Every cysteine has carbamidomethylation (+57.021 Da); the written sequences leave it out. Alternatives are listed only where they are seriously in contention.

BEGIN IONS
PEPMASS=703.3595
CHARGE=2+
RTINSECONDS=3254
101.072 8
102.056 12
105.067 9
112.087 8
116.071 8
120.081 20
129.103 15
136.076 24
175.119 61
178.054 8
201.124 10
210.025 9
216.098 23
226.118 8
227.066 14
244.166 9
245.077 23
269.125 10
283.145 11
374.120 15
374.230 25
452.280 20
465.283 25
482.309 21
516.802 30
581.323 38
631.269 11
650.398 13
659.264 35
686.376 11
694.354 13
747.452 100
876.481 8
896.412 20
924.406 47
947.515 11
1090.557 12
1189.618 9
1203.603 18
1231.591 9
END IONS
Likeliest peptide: QSANEEPPIPPAR (70%)
Precursor neutral mass: 1404.704 Da
Peak annotations: {"y7": 747.452, "y1": 175.119, "b6": 659.264, "y7++": 374.230, "b2": 216.098, "a12": 1203.603, "parent-H2O++": 694.354, "y6": 650.398, "imm E": 102.056, "a6": 631.269, "b3-H2O": 269.125, "b12": 1231.591, "a1": 101.072, "imm R-NH3": 112.087}

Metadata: The sample: organism: Montipora capitata; material: coral tissue and skeletal matrix. The peptides result from digestion with trypsin. Fragmentation by HCD; spectra measured on Q Exactive.